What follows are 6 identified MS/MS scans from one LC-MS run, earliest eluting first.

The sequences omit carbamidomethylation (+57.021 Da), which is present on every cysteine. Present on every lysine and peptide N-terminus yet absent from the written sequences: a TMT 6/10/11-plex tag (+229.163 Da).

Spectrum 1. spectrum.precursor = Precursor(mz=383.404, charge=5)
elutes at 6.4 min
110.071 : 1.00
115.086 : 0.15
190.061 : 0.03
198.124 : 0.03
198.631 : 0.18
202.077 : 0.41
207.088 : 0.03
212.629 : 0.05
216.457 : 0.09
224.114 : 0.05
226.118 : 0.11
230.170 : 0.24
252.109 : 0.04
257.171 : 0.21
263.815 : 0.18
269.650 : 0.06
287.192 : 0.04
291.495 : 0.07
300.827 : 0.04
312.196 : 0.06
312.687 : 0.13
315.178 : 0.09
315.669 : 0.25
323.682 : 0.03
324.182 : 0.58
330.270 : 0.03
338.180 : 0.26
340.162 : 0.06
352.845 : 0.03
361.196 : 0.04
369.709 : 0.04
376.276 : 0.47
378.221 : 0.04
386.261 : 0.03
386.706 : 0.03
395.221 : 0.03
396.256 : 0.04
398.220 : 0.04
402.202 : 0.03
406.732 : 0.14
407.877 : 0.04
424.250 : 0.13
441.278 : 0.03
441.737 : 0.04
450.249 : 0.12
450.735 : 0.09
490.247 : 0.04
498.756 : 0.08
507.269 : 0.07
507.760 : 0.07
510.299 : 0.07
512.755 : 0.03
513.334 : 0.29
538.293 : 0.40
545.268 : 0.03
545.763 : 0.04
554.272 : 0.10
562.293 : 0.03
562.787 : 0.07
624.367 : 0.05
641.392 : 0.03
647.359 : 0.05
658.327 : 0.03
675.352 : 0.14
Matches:
1. GHNHPQNSGNQHK (confidence 99%)
Peak annotations: {"immonium H": 110.071, "internal PQ-CO": 198.124, "b(2)^2+": 212.629, "internal HN-CO": 224.114, "internal PQ": 226.118, "whole tag": 230.170, "internal HN": 252.109, "y(2)^2+": 257.171, "b(3)^2+": 269.650, "b(1)": 287.192, "b(6)^3+": 300.827, "y(3)-NH3^2+": 312.687, "b(4)^2+": 338.180, "internal PQN": 340.162, "y(4)-NH3^2+": 369.709, "y(1)": 376.276, "y(4)^2+": 378.221, "b(5)^2+": 386.706, "a(2)": 396.256, "y(5)-NH3^2+": 398.220, "y(5)^2+": 406.732, "b(2)": 424.250, "y(6)^2+": 450.249, "b(6)^2+": 450.735, "b(7)-H2O^2+": 498.756, "y(7)^2+": 507.269, "b(7)^2+": 507.760, "a(3)": 510.299, "y(2)": 513.334, "b(3)": 538.293, "y(8)-H2O^2+": 562.293, "y(8)-NH3^2+": 562.787, "y(3)-NH3": 624.367, "y(3)": 641.392, "a(4)": 647.359, "b(4)-NH3": 658.327, "b(4)": 675.352}

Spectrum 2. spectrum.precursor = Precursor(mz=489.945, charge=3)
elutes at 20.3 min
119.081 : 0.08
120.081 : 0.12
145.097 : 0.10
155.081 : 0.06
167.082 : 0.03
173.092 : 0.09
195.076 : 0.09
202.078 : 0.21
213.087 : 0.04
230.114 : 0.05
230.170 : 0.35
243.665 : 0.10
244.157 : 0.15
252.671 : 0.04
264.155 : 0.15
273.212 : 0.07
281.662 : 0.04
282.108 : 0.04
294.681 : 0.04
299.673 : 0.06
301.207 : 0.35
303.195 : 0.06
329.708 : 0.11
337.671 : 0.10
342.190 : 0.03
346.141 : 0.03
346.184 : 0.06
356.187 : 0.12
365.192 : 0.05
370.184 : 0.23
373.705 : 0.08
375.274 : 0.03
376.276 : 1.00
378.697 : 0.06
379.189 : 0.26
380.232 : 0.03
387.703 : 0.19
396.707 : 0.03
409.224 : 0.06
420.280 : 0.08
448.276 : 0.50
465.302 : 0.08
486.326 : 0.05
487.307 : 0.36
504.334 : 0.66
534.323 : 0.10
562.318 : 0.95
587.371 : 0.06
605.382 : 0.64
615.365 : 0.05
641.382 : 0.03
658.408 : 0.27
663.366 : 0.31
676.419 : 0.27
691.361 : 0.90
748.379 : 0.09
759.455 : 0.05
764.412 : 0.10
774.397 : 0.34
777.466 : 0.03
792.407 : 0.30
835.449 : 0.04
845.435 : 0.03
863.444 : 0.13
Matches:
1. AFNETATQK (confidence 99%)
Peak annotations: {"immonium F": 120.081, "internal TA-CO": 145.097, "internal TA-H2O": 155.081, "internal TA": 173.092, "internal TQ": 230.114, "whole tag": 230.170, "y(2)-NH3^2+": 244.157, "y(2)^2+": 252.671, "a(1)": 273.212, "y(3)-NH3^2+": 294.681, "b(1)": 301.207, "y(3)^2+": 303.195, "y(4)-H2O^2+": 329.708, "y(1)": 376.276, "y(5)-H2O^2+": 380.232, "a(2)": 420.280, "b(2)": 448.276, "y(2)-H2O": 486.326, "y(2)-NH3": 487.307, "y(2)": 504.334, "a(3)": 534.323, "b(3)": 562.318, "y(3)-H2O": 587.371, "y(3)": 605.382, "y(4)-H2O": 658.408, "a(4)": 663.366, "y(4)": 676.419, "b(4)": 691.361, "y(5)-H2O": 759.455, "a(5)": 764.412, "b(5)-H2O": 774.397, "y(5)": 777.466, "b(5)": 792.407, "a(6)": 835.449, "b(6)-H2O": 845.435, "b(6)": 863.444}

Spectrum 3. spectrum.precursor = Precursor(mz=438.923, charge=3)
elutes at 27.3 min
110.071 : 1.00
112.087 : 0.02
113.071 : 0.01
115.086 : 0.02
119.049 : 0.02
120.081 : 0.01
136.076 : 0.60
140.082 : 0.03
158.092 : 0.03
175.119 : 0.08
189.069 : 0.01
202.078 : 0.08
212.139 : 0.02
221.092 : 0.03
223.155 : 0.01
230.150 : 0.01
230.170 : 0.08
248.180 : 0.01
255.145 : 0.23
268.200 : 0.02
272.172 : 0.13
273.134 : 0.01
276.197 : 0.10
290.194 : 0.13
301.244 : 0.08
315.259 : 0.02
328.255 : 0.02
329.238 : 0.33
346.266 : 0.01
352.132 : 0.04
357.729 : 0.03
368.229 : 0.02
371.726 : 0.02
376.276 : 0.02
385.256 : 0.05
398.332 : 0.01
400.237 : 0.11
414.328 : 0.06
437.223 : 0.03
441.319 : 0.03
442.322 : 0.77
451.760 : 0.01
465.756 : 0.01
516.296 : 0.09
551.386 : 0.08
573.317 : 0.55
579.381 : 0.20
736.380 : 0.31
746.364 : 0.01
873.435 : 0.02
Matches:
1. VLHYGMIPR (confidence 99%)
Peak annotations: {"immonium H": 110.071, "immonium R-NH3": 112.087, "immonium Y": 136.076, "y(1)-NH3": 158.092, "y(1)": 175.119, "internal GM": 189.069, "internal YG": 221.092, "whole tag": 230.170, "y(2)-NH3": 255.145, "y(2)": 272.172, "b(3)^2+": 290.194, "a(1)": 301.244, "b(1)": 329.238, "internal YGM": 352.132, "y(3)-NH3": 368.229, "b(4)^2+": 371.726, "y(3)": 385.256, "b(5)^2+": 400.237, "a(2)": 414.328, "y(7)^2+": 437.223, "b(2)": 442.322, "b(6)^2+": 465.756, "y(4)": 516.296, "a(3)": 551.386, "y(5)": 573.317, "b(3)": 579.381, "y(6)": 736.380, "y(7)": 873.435}

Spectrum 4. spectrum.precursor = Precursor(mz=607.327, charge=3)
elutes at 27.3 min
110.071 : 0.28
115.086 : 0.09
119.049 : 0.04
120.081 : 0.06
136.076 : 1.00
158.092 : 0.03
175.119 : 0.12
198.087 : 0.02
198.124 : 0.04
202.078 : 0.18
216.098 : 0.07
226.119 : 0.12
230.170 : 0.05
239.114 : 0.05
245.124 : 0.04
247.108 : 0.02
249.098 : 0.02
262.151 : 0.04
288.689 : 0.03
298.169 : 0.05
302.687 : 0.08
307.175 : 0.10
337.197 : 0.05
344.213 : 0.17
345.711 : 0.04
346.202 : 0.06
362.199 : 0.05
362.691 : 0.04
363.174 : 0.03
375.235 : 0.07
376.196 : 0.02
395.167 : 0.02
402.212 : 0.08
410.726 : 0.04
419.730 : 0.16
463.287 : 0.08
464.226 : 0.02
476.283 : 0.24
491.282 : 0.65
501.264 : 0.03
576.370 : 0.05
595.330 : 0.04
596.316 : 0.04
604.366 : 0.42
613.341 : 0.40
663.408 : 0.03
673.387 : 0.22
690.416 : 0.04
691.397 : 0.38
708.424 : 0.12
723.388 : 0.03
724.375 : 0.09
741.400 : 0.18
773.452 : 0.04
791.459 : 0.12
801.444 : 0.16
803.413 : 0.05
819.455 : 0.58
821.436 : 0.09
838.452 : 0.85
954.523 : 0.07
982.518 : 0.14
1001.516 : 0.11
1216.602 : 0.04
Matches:
1. NFLSQYPQHTLSR (confidence 99%)
Peak annotations: {"immonium H": 110.071, "immonium F": 120.081, "immonium Y": 136.076, "y(1)-NH3": 158.092, "y(1)": 175.119, "internal SQ-H2O": 198.087, "internal PQ-CO": 198.124, "internal SQ": 216.098, "internal PQ": 226.119, "whole tag": 230.170, "internal HT": 239.114, "y(2)-NH3": 245.124, "y(2)": 262.151, "y(5)-H2O^2+": 298.169, "y(5)^2+": 307.175, "b(1)": 344.213, "y(6)-H2O^2+": 362.199, "y(6)-NH3^2+": 362.691, "y(3)": 375.235, "y(7)-H2O^2+": 410.726, "y(7)^2+": 419.730, "a(2)": 463.287, "internal PQHT": 464.226, "y(4)": 476.283, "b(2)": 491.282, "y(8)^2+": 501.264, "a(3)": 576.370, "y(5)-H2O": 595.330, "y(5)-NH3": 596.316, "b(3)": 604.366, "y(5)": 613.341, "b(4)-H2O": 673.387, "b(4)": 691.397, "y(6)-H2O": 723.388, "y(6)-NH3": 724.375, "y(6)": 741.400, "a(5)": 791.459, "b(5)-H2O": 801.444, "b(5)": 819.455, "y(7)": 838.452, "a(6)": 954.523, "b(6)": 982.518, "y(8)": 1001.516, "y(10)": 1216.602}

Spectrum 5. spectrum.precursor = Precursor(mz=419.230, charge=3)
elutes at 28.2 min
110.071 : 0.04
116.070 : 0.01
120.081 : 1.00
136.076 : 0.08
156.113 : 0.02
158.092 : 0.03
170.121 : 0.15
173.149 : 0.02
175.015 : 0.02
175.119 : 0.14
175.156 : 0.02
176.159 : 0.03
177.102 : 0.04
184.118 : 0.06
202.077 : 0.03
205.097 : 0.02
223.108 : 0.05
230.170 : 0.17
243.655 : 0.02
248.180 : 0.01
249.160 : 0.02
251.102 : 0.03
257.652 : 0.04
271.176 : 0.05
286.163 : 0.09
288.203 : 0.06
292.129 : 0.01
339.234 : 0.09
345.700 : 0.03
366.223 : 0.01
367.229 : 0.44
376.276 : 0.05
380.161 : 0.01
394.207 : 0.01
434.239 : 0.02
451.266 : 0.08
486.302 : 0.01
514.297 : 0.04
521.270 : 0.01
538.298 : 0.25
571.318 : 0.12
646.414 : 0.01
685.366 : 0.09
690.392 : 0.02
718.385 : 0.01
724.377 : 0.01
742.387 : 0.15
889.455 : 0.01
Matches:
1. HFGFSYIR (confidence 99%)
Peak annotations: {"immonium H": 110.071, "immonium F": 120.081, "immonium Y": 136.076, "y(1)-NH3": 158.092, "y(1)": 175.119, "internal FG-CO": 177.102, "b(1)^2+": 184.118, "internal FG": 205.097, "internal SY-CO": 223.108, "whole tag": 230.170, "internal SY": 251.102, "b(2)^2+": 257.652, "y(2)-NH3": 271.176, "b(3)^2+": 286.163, "y(2)": 288.203, "internal GFS": 292.129, "a(1)": 339.234, "b(1)": 367.229, "b(5)-H2O^2+": 394.207, "y(3)-NH3": 434.239, "y(3)": 451.266, "a(2)": 486.302, "b(2)": 514.297, "y(4)-NH3": 521.270, "y(4)": 538.298, "b(3)": 571.318, "y(5)": 685.366, "a(4)": 690.392, "b(4)": 718.385, "y(6)-H2O": 724.377, "y(6)": 742.387, "y(7)": 889.455}

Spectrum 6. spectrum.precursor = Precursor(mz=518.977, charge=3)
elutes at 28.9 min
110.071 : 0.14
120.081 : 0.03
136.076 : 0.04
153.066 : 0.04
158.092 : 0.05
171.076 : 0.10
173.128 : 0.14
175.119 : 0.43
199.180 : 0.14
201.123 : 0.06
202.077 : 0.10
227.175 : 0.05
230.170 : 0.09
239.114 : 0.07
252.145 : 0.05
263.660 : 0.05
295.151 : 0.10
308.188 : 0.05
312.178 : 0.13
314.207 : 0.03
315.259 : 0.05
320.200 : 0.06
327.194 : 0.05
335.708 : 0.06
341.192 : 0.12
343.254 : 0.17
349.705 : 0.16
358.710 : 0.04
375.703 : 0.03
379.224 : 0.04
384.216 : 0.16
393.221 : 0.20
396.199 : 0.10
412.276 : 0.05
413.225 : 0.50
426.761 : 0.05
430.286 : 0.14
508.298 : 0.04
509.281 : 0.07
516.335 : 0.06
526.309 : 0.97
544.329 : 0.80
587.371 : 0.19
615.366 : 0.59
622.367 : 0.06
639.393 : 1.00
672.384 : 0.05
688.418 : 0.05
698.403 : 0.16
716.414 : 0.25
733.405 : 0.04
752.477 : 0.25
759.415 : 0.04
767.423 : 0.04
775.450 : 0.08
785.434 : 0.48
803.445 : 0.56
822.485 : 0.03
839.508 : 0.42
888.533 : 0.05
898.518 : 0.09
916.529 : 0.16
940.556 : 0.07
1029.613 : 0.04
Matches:
1. ISNATSIIITHR (confidence 99%)
Peak annotations: {"immonium H": 110.071, "y(1)-NH3": 158.092, "internal SI-CO": 173.128, "y(1)": 175.119, "internal II-CO": 199.180, "internal SI": 201.123, "internal II": 227.175, "whole tag": 230.170, "internal TH": 239.114, "y(4)^2+": 263.660, "y(2)-NH3": 295.151, "y(2)": 312.178, "internal SII": 314.207, "a(1)": 315.259, "y(5)^2+": 320.200, "b(1)": 343.254, "y(3)-NH3": 396.199, "b(2)-H2O": 412.276, "y(3)": 413.225, "b(2)": 430.286, "y(4)-H2O": 508.298, "y(4)-NH3": 509.281, "a(3)": 516.335, "y(4)": 526.309, "b(3)": 544.329, "a(4)": 587.371, "b(4)": 615.366, "y(5)-NH3": 622.367, "y(5)": 639.393, "a(5)": 688.418, "b(5)-H2O": 698.403, "b(5)": 716.414, "y(6)": 752.477, "a(6)": 775.450, "b(6)-H2O": 785.434, "b(6)": 803.445, "y(7)-NH3": 822.485, "y(7)": 839.508, "a(7)": 888.533, "b(7)-H2O": 898.518, "b(7)": 916.529, "y(8)": 940.556, "b(8)": 1029.613}

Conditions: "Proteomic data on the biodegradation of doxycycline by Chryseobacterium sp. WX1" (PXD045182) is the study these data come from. The sample was taken from Chryseobacterium sp. P567. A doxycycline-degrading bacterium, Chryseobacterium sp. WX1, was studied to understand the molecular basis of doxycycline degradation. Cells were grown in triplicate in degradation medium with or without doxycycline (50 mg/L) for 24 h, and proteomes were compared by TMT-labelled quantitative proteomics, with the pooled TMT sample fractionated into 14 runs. Sample conditions: strain: WX1; material: cells; time: 24 h; medium: doxycycline degradation medium. The proteins had been digested by trypsin. Spectra were acquired by HCD fragmentation; the instrument was Orbitrap Exploris 480.